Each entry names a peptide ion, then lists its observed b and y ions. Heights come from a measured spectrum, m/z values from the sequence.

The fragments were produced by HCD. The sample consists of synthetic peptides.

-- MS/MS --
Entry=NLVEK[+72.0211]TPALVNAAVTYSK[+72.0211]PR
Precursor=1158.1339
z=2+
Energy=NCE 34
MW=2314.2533
    175.119   11 "y1"
    228.134   26 "b2"
    272.172   9 "y2"
    327.203   21 "b3"
    456.245   8 "b4"
    472.288   3 "y3"
    559.320   5 "y4"
    656.361   5 "b5"
    722.383   6 "y5"
    757.409   6 "b6"
    823.431   14 "y6"
    922.494   6 "b17^2"
    922.499   6 "y7"
    993.536   8 "y8"
    1064.573   4 "y9"
    1178.616   22 "y10"
    1277.685   12 "y11"
    1461.806   6 "y13"
    1558.859   100 "y14"
    1659.906   20 "y15"
    1860.023   4 "y16"
    1989.065   5 "y17"

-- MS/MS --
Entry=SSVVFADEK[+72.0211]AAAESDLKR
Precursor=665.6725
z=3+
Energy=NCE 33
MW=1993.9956
    175.071   18 "b2"
    175.119   23 "y1"
    274.140   43 "b3"
    303.214   3 "y2"
    373.208   11 "b4"
    374.203   1 "y6^2"
    409.722   2 "y7^2"
    416.298   15 "y3"
    445.241   2 "y8^2"
    480.759   3 "y9^2"
    520.277   1 "b5"
    531.325   4 "y4"
    580.817   10 "y10^2"
    618.357   20 "y5"
    645.338   9 "y11^2"
    702.852   20 "y12^2"
    738.370   34 "y13^2"
    747.400   28 "y6"
    811.905   61 "y14^2"
    818.437   58 "y7"
    861.439   25 "y15^2"
    889.474   87 "y8"
    910.973   2 "y16^2"
    960.511   100 "y9"
    1160.627   31 "y10"
    1289.670   10 "y11"
    1404.697   14 "y12"
    1475.734   10 "y13"
    1622.802   2 "y14"

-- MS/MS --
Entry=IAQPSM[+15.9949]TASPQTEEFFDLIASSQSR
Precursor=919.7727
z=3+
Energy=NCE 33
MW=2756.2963
    175.119   100 "y1"
    185.128   28 "b2"
    564.274   45 "y5"
    635.311   55 "y6"
    748.395   30 "y7"
    903.424   26 "b9"
    976.506   24 "y9"
    1123.574   32 "y10"
    1223.066   20 "y22^2"
    1399.685   20 "y12"